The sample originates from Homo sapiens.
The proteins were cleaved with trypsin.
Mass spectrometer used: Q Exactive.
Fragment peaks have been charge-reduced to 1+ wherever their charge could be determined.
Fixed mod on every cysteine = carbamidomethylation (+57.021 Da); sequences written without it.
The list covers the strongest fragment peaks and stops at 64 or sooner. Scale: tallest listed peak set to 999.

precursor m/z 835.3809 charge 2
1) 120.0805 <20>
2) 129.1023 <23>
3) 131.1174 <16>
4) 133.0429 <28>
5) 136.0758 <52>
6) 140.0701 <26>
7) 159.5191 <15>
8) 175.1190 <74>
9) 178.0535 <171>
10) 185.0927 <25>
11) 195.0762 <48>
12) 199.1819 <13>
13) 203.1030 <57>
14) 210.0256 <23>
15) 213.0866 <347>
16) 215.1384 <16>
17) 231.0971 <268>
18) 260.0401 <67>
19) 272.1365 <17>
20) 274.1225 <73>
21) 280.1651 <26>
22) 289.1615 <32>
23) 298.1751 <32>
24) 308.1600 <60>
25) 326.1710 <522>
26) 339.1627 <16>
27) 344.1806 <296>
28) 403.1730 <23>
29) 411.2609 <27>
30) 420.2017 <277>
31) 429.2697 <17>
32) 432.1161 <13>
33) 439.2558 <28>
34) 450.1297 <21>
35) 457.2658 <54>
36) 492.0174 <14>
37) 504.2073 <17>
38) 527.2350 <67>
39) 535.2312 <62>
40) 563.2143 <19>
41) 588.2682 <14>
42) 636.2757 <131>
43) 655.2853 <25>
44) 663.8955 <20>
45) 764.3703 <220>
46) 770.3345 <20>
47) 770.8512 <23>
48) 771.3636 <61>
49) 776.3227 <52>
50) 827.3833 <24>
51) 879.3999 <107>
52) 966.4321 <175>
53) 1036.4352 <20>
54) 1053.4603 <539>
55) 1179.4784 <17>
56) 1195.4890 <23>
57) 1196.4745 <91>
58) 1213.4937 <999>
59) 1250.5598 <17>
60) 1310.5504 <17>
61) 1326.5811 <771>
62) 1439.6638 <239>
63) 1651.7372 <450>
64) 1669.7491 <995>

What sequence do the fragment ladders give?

Precursor (2+) at m/z 835.3809: neutral mass 1668.747 Da.

y series, C-terminal end first, starting from the mass of water plus a proton (19.018):
y1 175.1190: +156.1012 = R
y2 289.1615: +114.0425 = N
y3 420.2017: +131.0402 = M
y4 535.2312: +115.0295 = D
y5 636.2757: +101.0445 = T
y6 764.3703: +128.0946 = K
y7 879.3999: +115.0296 = D
y8 966.4321: +87.0322 = S
y9 1053.4603: +87.0282 = S
y10 1213.4937: +160.0334 = C(+57.02)
y11 1326.5811: +113.0874 = L/I
y12 1439.6638: +113.0827 = L/I
Final y -> MH+: 230.09 = a gap consistent with E + T, or M + V

b series, N-terminal residue first, counted from a proton (1.007):
b2 231.0971: +230.0898 = a gap consistent with E + T, or M + V
b3 344.1806: +113.0835 = L/I
b4 457.2658: +113.0852 = L/I
b ion 1250.5598: +793.2940 = a stretch of undetermined residues
Beyond the last b ion, up to the whole peptide (MH+, less water): 401.18 = a stretch of undetermined residues

Combined: [gap 230.0898]LLCSSDKTDMNR. These steps give only the mass of each gap. L stands for leucine or isoleucine, which have the same mass.

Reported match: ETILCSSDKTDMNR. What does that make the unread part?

- ET: calculated 230.090, observed 230.0898
Calculated mass 1668.745 Da; observed 1668.747 Da.

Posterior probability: 0.99
Annotated peaks:
m/z 1213.4937: y10
m/z 1669.7491: p
m/z 1326.5811: y11
m/z 1053.4603: y9
m/z 326.1710: b3-H2O
m/z 213.0866: b2-H2O
m/z 344.1806: b3
m/z 420.2017: y3
m/z 231.0971: b2
m/z 1439.6638: y12
m/z 764.3703: y6
m/z 966.4321: y8
m/z 636.2757: y5
m/z 879.3999: y7
m/z 1196.4745: y10-NH3
m/z 175.1190: y1
m/z 274.1225: internal LC
m/z 527.2350: y9 2+
m/z 535.2312: y4
m/z 203.1030: a2
m/z 457.2658: b4
m/z 289.1615: y2
m/z 133.0429: imm C(cam)
m/z 439.2558: b4-H2O
m/z 655.2853: y11-NH3 2+
m/z 770.8512: y13 2+
m/z 1195.4890: y10-H2O
m/z 403.1730: y3-NH3
m/z 450.1297: internal CSSD
m/z 1036.4352: y9-NH3
m/z 272.1365: y2-NH3
m/z 1250.5598: b11
m/z 429.2697: a4
m/z 215.1384: internal TI